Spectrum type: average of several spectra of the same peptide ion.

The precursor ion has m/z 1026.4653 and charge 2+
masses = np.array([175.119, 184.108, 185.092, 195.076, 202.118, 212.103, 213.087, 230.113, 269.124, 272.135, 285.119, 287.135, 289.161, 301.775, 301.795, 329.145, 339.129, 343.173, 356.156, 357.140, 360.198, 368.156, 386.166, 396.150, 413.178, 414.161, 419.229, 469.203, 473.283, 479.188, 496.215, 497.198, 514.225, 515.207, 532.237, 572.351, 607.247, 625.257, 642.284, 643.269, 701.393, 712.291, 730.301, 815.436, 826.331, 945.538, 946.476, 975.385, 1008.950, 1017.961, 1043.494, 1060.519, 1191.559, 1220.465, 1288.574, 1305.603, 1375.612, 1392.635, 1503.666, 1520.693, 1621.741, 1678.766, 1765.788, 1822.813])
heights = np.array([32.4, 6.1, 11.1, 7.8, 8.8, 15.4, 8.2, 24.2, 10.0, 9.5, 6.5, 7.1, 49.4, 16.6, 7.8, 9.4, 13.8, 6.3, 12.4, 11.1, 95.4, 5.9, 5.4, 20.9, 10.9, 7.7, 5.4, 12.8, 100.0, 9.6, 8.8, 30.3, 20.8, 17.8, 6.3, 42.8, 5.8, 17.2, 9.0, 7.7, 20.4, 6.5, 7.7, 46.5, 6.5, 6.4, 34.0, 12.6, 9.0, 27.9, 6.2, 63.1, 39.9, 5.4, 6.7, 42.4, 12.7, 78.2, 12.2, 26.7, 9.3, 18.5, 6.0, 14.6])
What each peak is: y1 +R = 175.12 | y2 +N = 289.16 | y3 +A = 360.20 | y4 +L = 473.28 | y5 +V = 572.35 | y6 +E = 701.39 | y7 +N = 815.44 | y8 +M = 946.48 | y9 +N = 1060.52 | y10 +M = 1191.56 | y11 +N = 1305.60 | y12 +S = 1392.64 | y13 +Q = 1520.69 | y14 +T = 1621.74 | y15 +G = 1678.77 | y16 +S = 1765.79 | y17 +G = 1822.81 | b2 +QT = 230.11 | b3 +G = 287.14 | b6 +SGT = 532.24 | y2-NH3 = 272.14 | y3-NH3 = 343.17 | y9-NH3 = 1043.49 | y11-NH3 = 1288.57 | y12-NH3 = 1375.61 | y13-NH3 = 1503.67 | b2-H2O = 212.10 | b2-NH3 = 213.09 | b3-H2O = 269.12 | b4-H2O = 356.16 | b4-NH3 = 357.14 | b5-H2O = 413.18 | b5-NH3 = 414.16 | b6-H2O = 514.23 | b6-NH3 = 515.21 | b7-H2O = 642.28 | b7-NH3 = 643.27 | b8-NH3 = 730.30 | b10-NH3 = 975.39 | b12-NH3 = 1220.47 | a2 = 202.12
First choice: QTGSGTQSNMNMNEVLANR (near certain, 99%)
Formula: C79H134N28O32S2
Bonds covered: 17 of 18
Organism: Escherichia coli

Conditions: Organism(s): Escherichia coli. Fragmentation mode: HCD.